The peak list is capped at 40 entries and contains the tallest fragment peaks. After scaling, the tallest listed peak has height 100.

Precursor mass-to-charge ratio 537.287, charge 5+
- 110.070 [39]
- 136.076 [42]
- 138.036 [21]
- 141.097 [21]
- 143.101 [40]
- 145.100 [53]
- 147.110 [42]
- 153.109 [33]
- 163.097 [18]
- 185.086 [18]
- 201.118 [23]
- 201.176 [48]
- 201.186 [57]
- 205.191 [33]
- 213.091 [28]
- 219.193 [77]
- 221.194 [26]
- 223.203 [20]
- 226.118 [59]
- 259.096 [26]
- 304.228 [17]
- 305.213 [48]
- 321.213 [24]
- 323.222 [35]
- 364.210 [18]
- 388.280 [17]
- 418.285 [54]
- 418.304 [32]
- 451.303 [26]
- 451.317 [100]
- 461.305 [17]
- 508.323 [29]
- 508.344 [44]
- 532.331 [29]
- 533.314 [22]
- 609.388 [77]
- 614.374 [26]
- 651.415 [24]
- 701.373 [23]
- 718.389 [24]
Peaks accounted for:
ion	m/z
tag ion	305.21
b1	418.30
y1	451.32
y2	508.34
b2	532.33
y3	609.39
b4-NH3	701.37
Proposed peptide: [iTRAQ8plex]-INEGPDEEDK[iTRAQ8plex]PQITGK[iTRAQ8plex]
Confidence: fairly high, 90%
Modifications: an iTRAQ 8-plex tag on the N-terminus, an iTRAQ 8-plex tag on K10 and an iTRAQ 8-plex tag on K16 | Elemental formula: C95[13C]21H192N29[15N]3O39 | Share of listed intensity explained: 25% | Backbone bonds with an ion: 5 of 15 | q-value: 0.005 | Observed mass: 2681.399 Da | Stretches of unproven order: E3-I13

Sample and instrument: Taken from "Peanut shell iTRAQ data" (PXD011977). The analysed material came from Arachis hypogaea. Conditions of this sample: run type: fraction series; material: shell; extract: high-pH reversed-phase peptide fraction; itraq channels: mixed treatment conditions. The digesting enzyme was trypsin. Instrument used: TripleTOF 5600.